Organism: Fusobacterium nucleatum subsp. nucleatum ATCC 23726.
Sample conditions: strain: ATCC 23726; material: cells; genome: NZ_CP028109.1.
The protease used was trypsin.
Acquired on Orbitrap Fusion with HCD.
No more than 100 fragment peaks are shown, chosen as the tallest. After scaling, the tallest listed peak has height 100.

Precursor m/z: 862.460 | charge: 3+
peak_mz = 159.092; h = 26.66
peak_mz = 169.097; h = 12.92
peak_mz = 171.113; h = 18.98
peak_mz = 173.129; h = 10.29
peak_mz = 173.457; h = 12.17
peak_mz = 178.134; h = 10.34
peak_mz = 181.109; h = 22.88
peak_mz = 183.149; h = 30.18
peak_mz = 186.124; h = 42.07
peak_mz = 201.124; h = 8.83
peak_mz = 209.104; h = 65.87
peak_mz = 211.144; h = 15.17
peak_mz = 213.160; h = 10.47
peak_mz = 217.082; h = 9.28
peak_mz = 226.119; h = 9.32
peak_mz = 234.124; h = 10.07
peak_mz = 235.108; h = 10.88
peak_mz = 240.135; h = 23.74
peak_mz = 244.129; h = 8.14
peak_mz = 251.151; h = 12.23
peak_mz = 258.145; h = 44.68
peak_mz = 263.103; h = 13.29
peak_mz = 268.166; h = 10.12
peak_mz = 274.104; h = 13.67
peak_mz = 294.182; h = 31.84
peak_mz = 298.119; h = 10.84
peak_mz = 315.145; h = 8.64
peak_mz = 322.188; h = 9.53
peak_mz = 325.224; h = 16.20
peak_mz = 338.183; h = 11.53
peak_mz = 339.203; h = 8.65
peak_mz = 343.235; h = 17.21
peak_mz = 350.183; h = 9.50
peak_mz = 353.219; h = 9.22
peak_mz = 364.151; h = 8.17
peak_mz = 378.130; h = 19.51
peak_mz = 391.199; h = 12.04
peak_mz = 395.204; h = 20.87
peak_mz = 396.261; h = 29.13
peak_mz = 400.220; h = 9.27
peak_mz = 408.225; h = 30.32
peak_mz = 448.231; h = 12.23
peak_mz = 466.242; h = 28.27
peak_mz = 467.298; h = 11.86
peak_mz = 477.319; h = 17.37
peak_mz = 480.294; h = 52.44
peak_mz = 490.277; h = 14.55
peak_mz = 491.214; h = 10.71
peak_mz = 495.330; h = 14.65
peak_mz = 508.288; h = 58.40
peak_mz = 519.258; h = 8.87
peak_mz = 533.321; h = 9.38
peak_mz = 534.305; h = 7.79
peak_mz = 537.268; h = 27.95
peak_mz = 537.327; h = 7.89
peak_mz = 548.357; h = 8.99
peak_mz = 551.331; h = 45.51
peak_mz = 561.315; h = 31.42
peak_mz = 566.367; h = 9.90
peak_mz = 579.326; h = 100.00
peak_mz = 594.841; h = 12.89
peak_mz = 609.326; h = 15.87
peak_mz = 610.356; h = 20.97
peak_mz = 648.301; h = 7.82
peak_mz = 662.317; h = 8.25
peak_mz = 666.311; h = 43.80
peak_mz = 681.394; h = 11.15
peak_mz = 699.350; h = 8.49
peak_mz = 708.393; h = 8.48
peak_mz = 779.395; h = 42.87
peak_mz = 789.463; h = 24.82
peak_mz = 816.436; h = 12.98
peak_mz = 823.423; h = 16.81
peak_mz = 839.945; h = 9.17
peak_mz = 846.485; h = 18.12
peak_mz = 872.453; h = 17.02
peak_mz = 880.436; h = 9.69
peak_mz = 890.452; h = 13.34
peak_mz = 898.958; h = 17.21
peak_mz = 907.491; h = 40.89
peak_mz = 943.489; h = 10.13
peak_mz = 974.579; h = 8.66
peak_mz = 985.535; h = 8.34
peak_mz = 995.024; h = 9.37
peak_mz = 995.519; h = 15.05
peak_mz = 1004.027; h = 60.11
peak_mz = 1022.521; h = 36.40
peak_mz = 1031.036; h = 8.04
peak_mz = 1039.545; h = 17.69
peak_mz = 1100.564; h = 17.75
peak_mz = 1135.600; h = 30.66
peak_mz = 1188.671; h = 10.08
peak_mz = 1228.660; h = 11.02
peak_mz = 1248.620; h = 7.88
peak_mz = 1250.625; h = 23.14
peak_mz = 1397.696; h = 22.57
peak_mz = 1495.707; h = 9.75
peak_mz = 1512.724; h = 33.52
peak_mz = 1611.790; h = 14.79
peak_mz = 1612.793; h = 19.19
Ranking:
1) LGSIHAPIGKVDFDLDKIEENFK (near certain)
Molecular formula: C118H185N29O36 | Calculated monoisotopic mass: 2584.3537 Da | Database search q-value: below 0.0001 | Protein: Large ribosomal subunit protein uL1 (rplA, Q8RHI3) | Organism: Fusobacterium nucleatum | Residues whose order the peaks leave open: L1-G2, I4-H5, P7-I8, F22-K23
Labelled peaks:
294.182 → y2 +FK
408.225 → y3 +N
537.268 → y4 +E
666.311 → y5 +E
779.395 → y6 +I
907.491 → y7 +K
1022.521 → y8 +D
1135.600 → y9 +L
1250.625 → y10 +D
1397.696 → y11 +F
699.350 → y11++
1512.724 → y12 +D
1611.790 → y13 +V
898.958 → y15++ +GK
1004.027 → y17++ +PI
1039.545 → y18++ +A
171.113 → b2 +LG
258.145 → b3 +S
508.288 → b5 +IH
579.326 → b6 +A
789.463 → b8 +PI
846.485 → b9 +G
974.579 → b10 +K
537.327 → b11++ +V
1188.671 → b12 +D
594.841 → b12++
839.945 → b16++
391.199 → y3-NH3
519.258 → y4-H2O
648.301 → y5-H2O
1495.707 → y12-NH3
995.024 → y17-H2O++
995.519 → y17-NH3++
1031.036 → y18-NH3++
240.135 → b3-H2O
353.219 → b4-H2O
490.277 → b5-H2O
561.315 → b6-H2O
480.294 → a5
551.331 → a6
169.097 → int(AP)
173.129 → int(SI-CO)
181.109 → int(HA-CO)
183.149 → int(PI-CO)
186.124 → int(GK)
201.124 → int(SI)
209.104 → int(HA)
211.144 → int(PI)
235.108 → int(DF-CO)
244.129 → int(DK)
251.151 → int(IH)
263.103 → int(DF)
268.166 → int(PIG)
322.188 → int(IHA)
338.183 → int(SIH)
339.203 → int(APIG)
378.130 → int(DFD)
395.204 → int(GSIH)
396.261 → int(PIGK)
400.220 → int(GKVD)
491.214 → int(DFDL)
495.330 → int(PIGKV)
610.356 → int(PIGKVD)
1612.793 → y13 13C